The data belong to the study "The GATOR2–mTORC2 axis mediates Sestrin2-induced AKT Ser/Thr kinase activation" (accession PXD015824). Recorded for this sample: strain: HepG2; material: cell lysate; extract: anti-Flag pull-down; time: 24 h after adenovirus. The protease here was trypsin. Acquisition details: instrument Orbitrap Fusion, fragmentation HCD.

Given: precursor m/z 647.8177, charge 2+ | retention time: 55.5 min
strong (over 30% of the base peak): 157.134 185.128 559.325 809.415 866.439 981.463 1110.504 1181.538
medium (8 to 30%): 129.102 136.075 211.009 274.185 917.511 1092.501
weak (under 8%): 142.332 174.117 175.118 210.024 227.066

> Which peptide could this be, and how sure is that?
- LAEDGYSGVEVR: confident

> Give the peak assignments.
136.075	imm(Y)
157.134	a2+
175.118	y1+
185.128	b2+
274.185	y2+
559.325	y5+
809.415	y7+
866.439	y8+
981.463	y9+
1092.501	y10-H2O+
1110.504	y10+
1181.538	y11+

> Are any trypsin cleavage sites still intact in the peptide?
No missed sites.